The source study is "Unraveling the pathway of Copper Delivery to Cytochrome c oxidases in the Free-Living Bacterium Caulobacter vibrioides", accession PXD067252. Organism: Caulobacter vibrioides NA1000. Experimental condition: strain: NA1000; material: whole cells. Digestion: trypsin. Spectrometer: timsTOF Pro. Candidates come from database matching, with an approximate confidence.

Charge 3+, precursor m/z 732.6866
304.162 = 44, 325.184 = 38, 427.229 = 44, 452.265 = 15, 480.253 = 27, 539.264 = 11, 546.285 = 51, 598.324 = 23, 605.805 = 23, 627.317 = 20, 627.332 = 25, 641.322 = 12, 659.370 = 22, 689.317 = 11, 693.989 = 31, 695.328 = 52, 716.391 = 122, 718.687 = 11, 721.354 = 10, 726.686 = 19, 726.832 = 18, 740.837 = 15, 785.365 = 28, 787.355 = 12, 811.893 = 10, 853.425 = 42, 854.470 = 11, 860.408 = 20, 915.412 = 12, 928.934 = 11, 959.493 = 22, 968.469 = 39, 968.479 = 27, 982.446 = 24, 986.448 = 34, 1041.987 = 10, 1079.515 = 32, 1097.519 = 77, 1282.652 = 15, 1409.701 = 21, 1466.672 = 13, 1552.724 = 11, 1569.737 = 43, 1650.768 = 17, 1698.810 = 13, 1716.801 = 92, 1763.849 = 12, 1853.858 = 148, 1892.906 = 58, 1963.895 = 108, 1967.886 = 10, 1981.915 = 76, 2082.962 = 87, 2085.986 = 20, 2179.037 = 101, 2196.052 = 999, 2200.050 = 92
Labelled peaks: y(2) at 304.16, y(4) at 546.29, y(5) at 659.37, y(6) at 716.39, y(7)²⁺ at 427.23, y(8) at 968.48, y(9) at 1097.52, y(10)²⁺ at 605.81, y(11)²⁺ at 641.32, y(12) at 1409.70, y(13) at 1569.74, y(13)²⁺ at 785.37, y(14) at 1716.80, y(15) at 1853.86, y(16) at 1981.92, y(17) at 2082.96, y(17)²⁺ at 1041.99, b(4) at 480.25, b(6) at 787.36, b(7) at 915.41, b(8) at 986.45, b(12)²⁺ at 740.84, b(14) at 1650.77, b(15) at 1763.85, b(16) at 1892.91, y(9)-H2O at 1079.52, y(16)-H2O at 1963.90, y(16)-H2O²⁺ at 982.45, b(3)-H2O at 325.18, prec-H2O³⁺ at 726.69, prec at 2196.05
Proposed peptide: LTQHFC[Carbamidomethyl]QALEDHGLIEER [99%]
Modified residues: carbamidomethylation on C6
Precursor mass error: -2.3 ppm
Bond coverage: 16 of 17
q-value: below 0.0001
Protein match: Methionine--tRNA ligase (metG, B8H5U4)
Residues: 103-120
Neutral mass: 2195.038 Da
Order not shown by the fragments: E17-R18